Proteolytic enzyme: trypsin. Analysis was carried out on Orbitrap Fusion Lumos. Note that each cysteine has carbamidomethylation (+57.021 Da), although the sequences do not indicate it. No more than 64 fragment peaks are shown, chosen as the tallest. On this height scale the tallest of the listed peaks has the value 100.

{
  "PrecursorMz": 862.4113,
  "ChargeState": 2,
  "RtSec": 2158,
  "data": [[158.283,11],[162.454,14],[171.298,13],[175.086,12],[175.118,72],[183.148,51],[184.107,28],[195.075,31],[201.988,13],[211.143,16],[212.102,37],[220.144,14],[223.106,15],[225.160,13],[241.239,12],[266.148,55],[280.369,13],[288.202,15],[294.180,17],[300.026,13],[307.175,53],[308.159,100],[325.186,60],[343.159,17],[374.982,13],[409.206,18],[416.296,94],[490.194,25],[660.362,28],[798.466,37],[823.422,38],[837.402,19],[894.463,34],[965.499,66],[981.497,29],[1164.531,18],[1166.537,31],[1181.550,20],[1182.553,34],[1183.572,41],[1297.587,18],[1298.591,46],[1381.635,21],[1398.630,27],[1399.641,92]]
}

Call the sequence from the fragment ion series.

Precursor m/z = 862.4113, charge = 2+, neutral mass = 1722.808 Da.

y-ion series, C-terminus onward, starting at 19.018 (water plus a proton):
y1 175.118: +156.100 = R
y2 288.202: +113.084 = L/I
y3 416.296: +128.094 = K
y5 660.362: +244.066 = a gap that fits D + E (order open)
y6 823.422: +163.060 = Y
y7 894.463: +71.041 = A
y8 965.499: +71.036 = A
y ion 1183.572: +218.073 = a gap that fits A + M(+15.99), or M + S (order open)
y ion 1298.591: +115.019 = D
y ion 1399.641: +101.050 = T
Interval from the last y ion to the full peptide (MH+): 324.17 = a stretch that the mass alone does not identify

b series from the N-terminal end, starting value H+ (1.007):
b2 212.102: +211.095 = a gap that fits N + P (order open)
b3 325.186: +113.084 = L/I

Partial sequence: [211.095 Da]LTD[218.073 Da]AAY[244.066 Da]KLR. L is written for L/I.

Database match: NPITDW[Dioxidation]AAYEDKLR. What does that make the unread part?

211.095: NP, 211.096 by calculation
218.073: W[Dioxidation], 218.069 by calculation
244.066: ED, 244.070 by calculation
The whole peptide comes to 1722.821 Da, against 1722.808 measured.

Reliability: highly likely
Annotated peaks:
175.118,y(1) +R
288.202,y(2) +L
416.296,y(3) +K
660.362,y(5) +ED
823.422,y(6) +Y
894.463,y(7) +A
965.499,y(8) +A
1183.572,y(9) +W[Dioxidation]
1298.591,y(10) +D
1399.641,y(11) +T
212.102,b(2) +NP
325.186,b(3) +I
1166.537,y(9)-17
1381.635,y(11)-18
195.075,b(2)-17
307.175,b(3)-18
308.159,b(3)-17
409.206,b(4)-17
184.107,a(2)
183.148,internal PI-28
211.143,internal PI